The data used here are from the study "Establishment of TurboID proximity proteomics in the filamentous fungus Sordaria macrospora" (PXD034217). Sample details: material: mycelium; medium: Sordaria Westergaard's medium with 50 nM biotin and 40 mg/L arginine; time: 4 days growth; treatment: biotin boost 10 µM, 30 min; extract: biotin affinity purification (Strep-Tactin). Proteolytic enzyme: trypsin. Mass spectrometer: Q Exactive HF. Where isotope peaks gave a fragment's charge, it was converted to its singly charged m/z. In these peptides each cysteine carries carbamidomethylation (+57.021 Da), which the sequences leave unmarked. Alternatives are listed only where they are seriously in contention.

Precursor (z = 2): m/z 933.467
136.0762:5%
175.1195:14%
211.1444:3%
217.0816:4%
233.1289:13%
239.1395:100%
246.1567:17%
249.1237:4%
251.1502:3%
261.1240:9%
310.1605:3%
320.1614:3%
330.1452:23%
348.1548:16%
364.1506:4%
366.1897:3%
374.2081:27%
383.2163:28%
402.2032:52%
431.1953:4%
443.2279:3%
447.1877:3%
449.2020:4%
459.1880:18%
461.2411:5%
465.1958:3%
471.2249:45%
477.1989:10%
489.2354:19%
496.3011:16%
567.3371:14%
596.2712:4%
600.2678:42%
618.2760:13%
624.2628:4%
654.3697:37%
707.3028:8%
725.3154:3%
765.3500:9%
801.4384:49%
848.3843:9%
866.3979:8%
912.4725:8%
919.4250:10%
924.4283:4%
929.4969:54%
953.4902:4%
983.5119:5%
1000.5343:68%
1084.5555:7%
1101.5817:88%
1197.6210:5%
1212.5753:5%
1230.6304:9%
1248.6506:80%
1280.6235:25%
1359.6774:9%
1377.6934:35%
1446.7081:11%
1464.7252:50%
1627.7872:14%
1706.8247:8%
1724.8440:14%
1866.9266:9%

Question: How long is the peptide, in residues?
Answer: It has 16 residues.

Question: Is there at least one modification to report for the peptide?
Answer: Yes. Modification list: formylation on the N-terminus.

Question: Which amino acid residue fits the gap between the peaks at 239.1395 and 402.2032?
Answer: Gap 163.0637: tyrosine (Y), residue mass 163.0633.

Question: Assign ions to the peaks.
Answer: 175.1195 = y1 +R | 246.1567 = y2 +A | 383.2163 = y3 +H | 496.3011 = y4 +L | 567.3371 = y5 +A | 654.3697 = y6 +S | 801.4384 = y7 +F | 929.4969 = y8 +Q | 1000.5343 = y9 +A | 1101.5817 = y10 +T | 1248.6506 = y11 +F | 1377.6934 = y12 +E | 1464.7252 = y13 +S | 1627.7872 = y14 +Y | 1724.8440 = y15 +P | 239.1395 = b2 +(fo)-LP | 402.2032 = b3 +Y | 489.2354 = b4 +S | 618.2760 = b5 +E | 765.3500 = b6 +F | 866.3979 = b7 +T | 366.1897 = y3-NH3 | 912.4725 = y8-NH3 | 983.5119 = y9-NH3 | 1084.5555 = y10-NH3 | 1230.6304 = y11-H2O | 1359.6774 = y12-H2O | 1446.7081 = y13-H2O | 1706.8247 = y15-H2O | 471.2249 = b4-H2O | 600.2678 = b5-H2O | 848.3843 = b7-H2O | 919.4250 = b8-H2O | 211.1444 = a2 | 374.2081 = a3 | 461.2411 = a4 | 217.0816 = internal-SE | 233.1289 = internal-PY-CO | 249.1237 = internal-FT | 251.1502 = internal-LH | 261.1240 = internal-PY | 320.1614 = internal-FTA | 330.1452 = internal-PYS-H2O | 348.1548 = internal-PYS | 364.1506 = internal-SEF | 449.2020 = internal-EFTA | 465.1958 = internal-SEFT | 477.1989 = internal-PYSE | 725.3154 = internal-PYSEFT | 136.0762 = imm(Y)

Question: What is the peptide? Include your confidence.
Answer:
1. (fo)-LPYSEFTAQFSALHAR | probable

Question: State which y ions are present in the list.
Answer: y1, y2, y3, y4, y5, y6, y7, y8, y9, y10, y11, y12, y13, y14 and y15.

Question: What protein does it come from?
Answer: Biotin carboxylase (SMACR_09567, A0A8S8ZG96), residues 830 to 845.